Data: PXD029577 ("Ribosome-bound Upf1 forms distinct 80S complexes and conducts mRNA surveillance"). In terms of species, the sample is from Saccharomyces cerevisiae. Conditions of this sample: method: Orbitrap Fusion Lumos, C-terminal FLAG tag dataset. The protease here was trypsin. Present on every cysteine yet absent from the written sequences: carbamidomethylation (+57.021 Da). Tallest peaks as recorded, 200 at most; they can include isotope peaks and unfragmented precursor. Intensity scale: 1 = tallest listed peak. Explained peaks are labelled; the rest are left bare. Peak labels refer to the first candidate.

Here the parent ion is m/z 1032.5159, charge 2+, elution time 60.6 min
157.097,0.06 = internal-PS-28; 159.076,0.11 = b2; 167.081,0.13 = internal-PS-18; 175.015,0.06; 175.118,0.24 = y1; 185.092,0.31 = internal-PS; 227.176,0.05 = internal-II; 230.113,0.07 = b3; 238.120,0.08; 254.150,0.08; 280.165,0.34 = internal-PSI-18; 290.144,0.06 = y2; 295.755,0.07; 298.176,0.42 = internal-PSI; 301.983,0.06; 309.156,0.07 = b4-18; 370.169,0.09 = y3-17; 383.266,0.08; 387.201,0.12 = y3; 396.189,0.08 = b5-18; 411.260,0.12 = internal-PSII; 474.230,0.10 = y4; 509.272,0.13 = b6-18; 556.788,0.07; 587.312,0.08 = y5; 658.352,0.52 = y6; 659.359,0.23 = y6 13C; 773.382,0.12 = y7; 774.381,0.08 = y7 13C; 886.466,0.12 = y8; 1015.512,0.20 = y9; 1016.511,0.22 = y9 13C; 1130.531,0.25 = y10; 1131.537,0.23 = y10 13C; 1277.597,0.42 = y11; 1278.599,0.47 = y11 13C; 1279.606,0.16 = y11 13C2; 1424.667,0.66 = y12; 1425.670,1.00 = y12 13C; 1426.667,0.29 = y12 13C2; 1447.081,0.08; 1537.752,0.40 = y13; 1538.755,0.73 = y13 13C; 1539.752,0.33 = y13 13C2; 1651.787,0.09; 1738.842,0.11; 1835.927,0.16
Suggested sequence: SAAPSIIFFDEIDALSPDR, secure, 99%
Molecular formula: C93H142N22O31
Calculated mass: 2063.0211 Da
Matched intensity: 91%
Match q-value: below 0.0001
Protein match: ATPase family gene 2 protein (AFG2, P32794)
Protein's organism: Saccharomyces cerevisiae